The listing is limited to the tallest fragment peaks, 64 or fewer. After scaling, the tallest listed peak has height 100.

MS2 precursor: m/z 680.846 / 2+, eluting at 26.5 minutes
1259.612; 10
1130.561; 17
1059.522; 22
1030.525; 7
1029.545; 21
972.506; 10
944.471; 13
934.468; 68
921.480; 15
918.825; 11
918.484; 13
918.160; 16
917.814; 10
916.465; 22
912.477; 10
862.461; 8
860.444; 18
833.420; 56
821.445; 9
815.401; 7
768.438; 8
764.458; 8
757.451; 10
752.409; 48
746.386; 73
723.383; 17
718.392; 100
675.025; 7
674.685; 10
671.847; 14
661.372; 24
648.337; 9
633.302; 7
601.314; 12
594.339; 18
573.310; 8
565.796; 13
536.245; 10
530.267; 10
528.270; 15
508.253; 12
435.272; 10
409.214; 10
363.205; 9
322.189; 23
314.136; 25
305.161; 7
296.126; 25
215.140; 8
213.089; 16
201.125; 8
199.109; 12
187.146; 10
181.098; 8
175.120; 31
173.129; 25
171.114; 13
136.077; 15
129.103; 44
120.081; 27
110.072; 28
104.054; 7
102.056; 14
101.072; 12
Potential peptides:
- [Glu->pyro-Glu]-ETTLTDGPEIFR | moderate, 65%
- other | very weak, 35%
Interpreted peaks: 175.120 -> y1 +R; 322.189 -> y2 +F; 435.272 -> y3 +I; 661.372 -> y5 +PE; 718.392 -> y6 +G; 833.420 -> y7 +D; 934.468 -> y8 +T; 213.089 -> b2 +[Glu->pyro-Glu]-ET; 314.136 -> b3 +T; 528.270 -> b5 +LT; 305.161 -> y2-NH3; 916.465 -> y8-H2O; 1029.545 -> y9-H2O; 1030.525 -> y9-NH3; 565.796 -> y10-H2O^2; 296.126 -> b3-H2O; 409.214 -> b4-H2O; 187.146 -> internal TL-CO; 215.140 -> internal TL; 102.056 -> E immonium; 120.081 -> F immonium

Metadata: Material from Acididesulfobacillus acetoxydans was analysed. The sample: strain: DSM 29876; material: cells; medium: anoxic basal medium with glycerol and yeast extract; time: mid-exponential phase; treatment: sulfate as electron acceptor (20 mM sulfate). Enzyme: trypsin. Note that the data were acquired on Orbitrap Exploris 480 with HCD fragmentation.